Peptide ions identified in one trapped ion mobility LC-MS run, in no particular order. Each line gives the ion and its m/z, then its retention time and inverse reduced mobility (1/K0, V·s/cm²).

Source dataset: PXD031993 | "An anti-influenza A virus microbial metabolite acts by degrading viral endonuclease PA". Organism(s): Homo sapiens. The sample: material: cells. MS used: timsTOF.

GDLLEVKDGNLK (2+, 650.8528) RT 79.8 min; 1/K0 = 0.959
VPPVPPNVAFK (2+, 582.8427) RT 44.9 min; 1/K0 = 0.895
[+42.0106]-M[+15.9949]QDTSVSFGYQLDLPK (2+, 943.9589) RT 52.8 min; 1/K0 = 1.164
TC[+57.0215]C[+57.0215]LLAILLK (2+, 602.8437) RT 81.8 min; 1/K0 = 0.933
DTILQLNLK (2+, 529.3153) RT 57.1 min; 1/K0 = 0.873
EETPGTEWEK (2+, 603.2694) RT 20.0 min; 1/K0 = 0.892
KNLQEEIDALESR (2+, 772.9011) RT 45.1 min; 1/K0 = 1.037
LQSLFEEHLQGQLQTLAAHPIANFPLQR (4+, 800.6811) RT 77.9 min; 1/K0 = 1.044
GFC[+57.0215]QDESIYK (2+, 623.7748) RT 26.4 min; 1/K0 = 0.922
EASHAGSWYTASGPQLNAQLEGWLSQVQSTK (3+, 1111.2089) RT 79.4 min; 1/K0 = 1.093
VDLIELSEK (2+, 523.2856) RT 46.6 min; 1/K0 = 0.868
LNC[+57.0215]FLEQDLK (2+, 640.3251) RT 46.1 min; 1/K0 = 0.967
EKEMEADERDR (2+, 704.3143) RT 7.0 min; 1/K0 = 0.982
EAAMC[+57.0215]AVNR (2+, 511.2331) RT 11.3 min; 1/K0 = 0.843
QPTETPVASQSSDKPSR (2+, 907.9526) RT 8.1 min; 1/K0 = 1.168
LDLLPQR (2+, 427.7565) RT 40.1 min; 1/K0 = 0.790
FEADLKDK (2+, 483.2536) RT 12.7 min; 1/K0 = 0.866
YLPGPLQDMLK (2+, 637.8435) RT 69.5 min; 1/K0 = 0.947
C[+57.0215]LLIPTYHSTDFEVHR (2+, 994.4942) RT 49.0 min; 1/K0 = 1.219
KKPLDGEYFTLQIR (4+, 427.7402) RT 45.9 min; 1/K0 = 0.775
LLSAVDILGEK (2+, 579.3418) RT 61.4 min; 1/K0 = 0.910
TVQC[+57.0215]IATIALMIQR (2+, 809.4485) RT 76.2 min; 1/K0 = 1.152
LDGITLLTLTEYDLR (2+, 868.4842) RT 86.2 min; 1/K0 = 1.122
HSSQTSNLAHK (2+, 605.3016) RT 3.7 min; 1/K0 = 0.910
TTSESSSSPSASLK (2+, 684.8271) RT 9.7 min; 1/K0 = 0.949
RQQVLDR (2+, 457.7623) RT 7.4 min; 1/K0 = 0.820
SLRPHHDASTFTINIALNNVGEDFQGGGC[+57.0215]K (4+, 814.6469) RT 56.4 min; 1/K0 = 0.918
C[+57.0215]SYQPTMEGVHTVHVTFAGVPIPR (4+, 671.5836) RT 58.0 min; 1/K0 = 0.962
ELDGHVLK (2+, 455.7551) RT 14.5 min; 1/K0 = 0.820
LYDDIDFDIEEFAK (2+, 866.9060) RT 79.6 min; 1/K0 = 1.134
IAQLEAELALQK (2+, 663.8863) RT 49.5 min; 1/K0 = 0.997
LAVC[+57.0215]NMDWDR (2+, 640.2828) RT 42.9 min; 1/K0 = 0.935
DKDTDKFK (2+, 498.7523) RT 7.2 min; 1/K0 = 0.804
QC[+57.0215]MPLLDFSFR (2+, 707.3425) RT 79.0 min; 1/K0 = 0.980
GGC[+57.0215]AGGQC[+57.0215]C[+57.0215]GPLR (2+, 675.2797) RT 11.4 min; 1/K0 = 0.965
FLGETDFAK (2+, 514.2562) RT 38.6 min; 1/K0 = 0.876
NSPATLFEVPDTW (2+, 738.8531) RT 84.7 min; 1/K0 = 0.985
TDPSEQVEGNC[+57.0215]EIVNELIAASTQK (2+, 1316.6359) RT 77.2 min; 1/K0 = 1.321
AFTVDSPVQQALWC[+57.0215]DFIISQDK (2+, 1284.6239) RT 85.4 min; 1/K0 = 1.335
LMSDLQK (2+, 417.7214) RT 15.7 min; 1/K0 = 0.771
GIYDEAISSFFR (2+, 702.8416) RT 79.8 min; 1/K0 = 0.985
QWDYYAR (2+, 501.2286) RT 28.4 min; 1/K0 = 0.897
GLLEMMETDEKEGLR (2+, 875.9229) RT 59.4 min; 1/K0 = 1.177
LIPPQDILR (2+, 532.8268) RT 50.6 min; 1/K0 = 0.887
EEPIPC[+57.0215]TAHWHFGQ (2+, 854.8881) RT 45.4 min; 1/K0 = 1.092
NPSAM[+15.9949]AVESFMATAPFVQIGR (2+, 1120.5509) RT 81.4 min; 1/K0 = 1.266
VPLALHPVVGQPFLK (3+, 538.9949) RT 60.4 min; 1/K0 = 0.867
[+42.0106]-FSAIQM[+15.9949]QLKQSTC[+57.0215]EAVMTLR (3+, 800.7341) RT 53.6 min; 1/K0 = 0.959
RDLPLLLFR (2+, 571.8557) RT 63.9 min; 1/K0 = 0.910
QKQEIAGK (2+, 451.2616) RT 2.8 min; 1/K0 = 0.803
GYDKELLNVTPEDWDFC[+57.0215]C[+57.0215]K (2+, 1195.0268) RT 64.9 min; 1/K0 = 1.323
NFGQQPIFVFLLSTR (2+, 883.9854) RT 88.7 min; 1/K0 = 1.103
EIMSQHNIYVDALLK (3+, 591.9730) RT 57.7 min; 1/K0 = 0.832
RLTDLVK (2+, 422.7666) RT 20.3 min; 1/K0 = 0.830
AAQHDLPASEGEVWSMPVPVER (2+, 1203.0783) RT 57.7 min; 1/K0 = 1.294
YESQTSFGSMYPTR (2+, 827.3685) RT 37.3 min; 1/K0 = 1.077
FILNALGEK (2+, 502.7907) RT 51.5 min; 1/K0 = 0.857
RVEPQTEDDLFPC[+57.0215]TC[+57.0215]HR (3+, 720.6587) RT 29.0 min; 1/K0 = 0.965
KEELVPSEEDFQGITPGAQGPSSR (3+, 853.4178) RT 46.9 min; 1/K0 = 0.960
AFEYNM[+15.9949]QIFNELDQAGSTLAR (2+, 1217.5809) RT 78.3 min; 1/K0 = 1.292
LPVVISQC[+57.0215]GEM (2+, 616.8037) RT 56.7 min; 1/K0 = 0.904
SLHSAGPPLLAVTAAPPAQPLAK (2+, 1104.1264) RT 56.3 min; 1/K0 = 1.290
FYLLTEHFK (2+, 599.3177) RT 49.9 min; 1/K0 = 0.962
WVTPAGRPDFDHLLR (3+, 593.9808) RT 52.6 min; 1/K0 = 0.872
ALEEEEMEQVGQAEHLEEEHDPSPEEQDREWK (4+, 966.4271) RT 44.4 min; 1/K0 = 1.019
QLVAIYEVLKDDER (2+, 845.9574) RT 60.7 min; 1/K0 = 1.161
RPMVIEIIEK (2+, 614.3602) RT 43.4 min; 1/K0 = 0.922
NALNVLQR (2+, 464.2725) RT 30.8 min; 1/K0 = 0.837